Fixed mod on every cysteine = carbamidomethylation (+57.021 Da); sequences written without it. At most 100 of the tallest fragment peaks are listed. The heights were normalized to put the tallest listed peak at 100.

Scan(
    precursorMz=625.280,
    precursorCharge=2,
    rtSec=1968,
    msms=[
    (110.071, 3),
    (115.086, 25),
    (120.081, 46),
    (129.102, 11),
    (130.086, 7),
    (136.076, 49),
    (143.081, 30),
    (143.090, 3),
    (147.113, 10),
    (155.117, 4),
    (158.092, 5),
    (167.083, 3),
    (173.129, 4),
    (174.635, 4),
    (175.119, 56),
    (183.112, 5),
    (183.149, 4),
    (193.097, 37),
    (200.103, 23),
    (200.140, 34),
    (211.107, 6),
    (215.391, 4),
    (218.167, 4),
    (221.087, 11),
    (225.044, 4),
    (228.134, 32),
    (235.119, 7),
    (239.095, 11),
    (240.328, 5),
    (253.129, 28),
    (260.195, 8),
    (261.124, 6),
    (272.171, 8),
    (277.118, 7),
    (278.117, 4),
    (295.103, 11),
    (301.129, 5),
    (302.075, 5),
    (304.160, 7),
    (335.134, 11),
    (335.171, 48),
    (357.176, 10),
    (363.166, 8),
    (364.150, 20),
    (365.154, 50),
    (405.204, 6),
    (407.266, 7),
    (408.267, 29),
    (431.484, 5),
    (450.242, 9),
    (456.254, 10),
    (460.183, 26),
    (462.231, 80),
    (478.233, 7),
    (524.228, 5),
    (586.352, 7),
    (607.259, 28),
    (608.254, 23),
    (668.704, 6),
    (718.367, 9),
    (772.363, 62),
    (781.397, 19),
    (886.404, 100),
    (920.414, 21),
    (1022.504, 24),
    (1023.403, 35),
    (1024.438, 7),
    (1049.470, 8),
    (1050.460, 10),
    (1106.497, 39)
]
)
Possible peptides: {"AAGYNFYGTER isolated at M+1": 0.90}
Modifications: none
Theoretical neutral mass: 1247.5571 Da
From protein: DNA-directed RNA polymerase I subunit RPA2 (POLR1B, Q9H9Y6)
Protein positions: 968-978
Fragment assignments: a2 at 115.086, imm(F) at 120.081, imm(Y) at 136.076, b2 at 143.081, y1-NH3 at 158.092, y1 at 175.119, b3 at 200.103, y2 at 304.160, int GYN at 335.134, a4 at 335.171, b4 at 363.166, y3 at 405.204, b5-NH3 at 460.183, y4 at 462.231, b6-NH3 at 607.259, y6 at 772.363, y7 at 886.404, y8 at 1049.470, y9 at 1106.497

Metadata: organism=Homo sapiens. The peptides result from digestion with trypsin. Frag. method: HCD.